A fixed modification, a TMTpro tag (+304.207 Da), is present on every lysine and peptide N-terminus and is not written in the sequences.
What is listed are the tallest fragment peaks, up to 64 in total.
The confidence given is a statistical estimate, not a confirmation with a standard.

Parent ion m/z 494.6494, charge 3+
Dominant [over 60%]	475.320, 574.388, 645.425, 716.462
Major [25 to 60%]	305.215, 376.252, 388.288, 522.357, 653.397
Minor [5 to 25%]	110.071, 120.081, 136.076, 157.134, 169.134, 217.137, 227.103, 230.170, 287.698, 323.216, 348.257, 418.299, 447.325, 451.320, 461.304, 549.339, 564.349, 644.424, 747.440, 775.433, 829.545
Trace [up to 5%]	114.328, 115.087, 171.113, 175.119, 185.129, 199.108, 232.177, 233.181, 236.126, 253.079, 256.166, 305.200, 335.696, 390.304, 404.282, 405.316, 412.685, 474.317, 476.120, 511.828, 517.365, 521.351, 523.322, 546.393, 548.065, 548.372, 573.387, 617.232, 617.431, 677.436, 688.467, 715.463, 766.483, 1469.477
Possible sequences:
- AVVAALMKA - confident
Mods: only the fixed ones | Calculated monoisotopic mass: 1480.9297 Da | Precursor error: -2.2 ppm | Intensity explained: 66% | Organism: Homo sapiens
Labelled peaks: 157.134 internal-AL-28, 171.113 internal-VA, 185.129 internal-AL, 256.166 internal-AAL, 305.215 tag ion, 348.257 a1, 376.252 b1, 447.325 a2, 475.320 b2, 522.357 y2, 546.393 a3, 564.349 internal-MK, 574.388 b3, 617.431 a4, 645.425 b4, 653.397 y3, 677.436 internal-LMK, 688.467 a5, 716.462 b5, 766.483 y4, 829.545 b6

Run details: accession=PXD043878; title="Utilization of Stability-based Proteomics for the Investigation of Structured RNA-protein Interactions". The sample derives from Homo sapiens. Sample conditions: strain: LNCaP; material: nuclear lysate. Cleaved with trypsin. Peptides were fragmented with HCD and the spectra were recorded on Orbitrap Exploris 480.